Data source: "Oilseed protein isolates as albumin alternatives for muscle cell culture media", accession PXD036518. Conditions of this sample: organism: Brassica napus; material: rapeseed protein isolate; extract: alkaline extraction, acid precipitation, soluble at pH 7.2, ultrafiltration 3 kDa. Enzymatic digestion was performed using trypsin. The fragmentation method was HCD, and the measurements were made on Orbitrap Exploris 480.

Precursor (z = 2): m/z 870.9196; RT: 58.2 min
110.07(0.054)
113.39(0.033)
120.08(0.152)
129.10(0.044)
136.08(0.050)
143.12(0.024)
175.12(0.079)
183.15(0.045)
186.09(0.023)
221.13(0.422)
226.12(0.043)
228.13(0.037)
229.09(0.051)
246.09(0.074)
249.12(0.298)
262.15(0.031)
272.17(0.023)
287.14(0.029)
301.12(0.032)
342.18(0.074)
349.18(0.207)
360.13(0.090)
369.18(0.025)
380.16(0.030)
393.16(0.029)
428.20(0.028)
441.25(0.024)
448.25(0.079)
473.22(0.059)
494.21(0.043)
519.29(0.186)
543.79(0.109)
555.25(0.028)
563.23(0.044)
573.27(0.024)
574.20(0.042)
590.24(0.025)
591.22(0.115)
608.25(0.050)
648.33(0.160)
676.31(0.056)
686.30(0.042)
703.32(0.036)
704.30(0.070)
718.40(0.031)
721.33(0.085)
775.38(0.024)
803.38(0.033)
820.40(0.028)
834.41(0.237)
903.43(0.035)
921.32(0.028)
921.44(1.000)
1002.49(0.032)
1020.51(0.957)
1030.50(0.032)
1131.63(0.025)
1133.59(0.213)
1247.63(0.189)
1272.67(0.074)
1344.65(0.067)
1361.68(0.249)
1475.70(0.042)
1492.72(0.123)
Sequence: TFMNNLVSWEAVSSR, 99%
Modifications: none; Theoretical neutral mass: 1739.8301 Da; Mass error: -3.1 ppm; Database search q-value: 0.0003; Residues the ladder does not order: T1-F2
Ion assignments:
* 921.44 = y_8
* 1020.51 = y_9
* 221.13 = a_2
* 249.12 = b_2
* 1361.68 = y_12
* 834.41 = y_7
* 1133.59 = y_10
* 349.18 = y_3
* 1247.63 = y_11
* 519.29 = y_5
* 648.33 = y_6
* 120.08 = immonium F
* 1492.72 = y_13
* 591.22 = b_5-NH3
* 360.13 = int(MNN)
* 721.33 = b_6
* 175.12 = y_1
* 448.25 = y_4
* 342.18 = int(NNL)
* 246.09 = int(MN)
* 704.30 = b_6-NH3
* 1344.65 = y_12-NH3
* 473.22 = int(MNNL)
* 229.09 = int(NN)
* 608.25 = b_5
* 494.21 = b_4
* 1475.70 = y_13-NH3
* 228.13 = int(NL)
* 703.32 = b_6-H2O
* 903.43 = y_8-H2O
* 803.38 = b_7-NH3
* 1002.49 = y_9-H2O
* 262.15 = y_2
* 380.16 = b_3
* 393.16 = int(FMN)
* 820.40 = b_7
* 590.24 = b_5-H2O
* 441.25 = int(NNLV)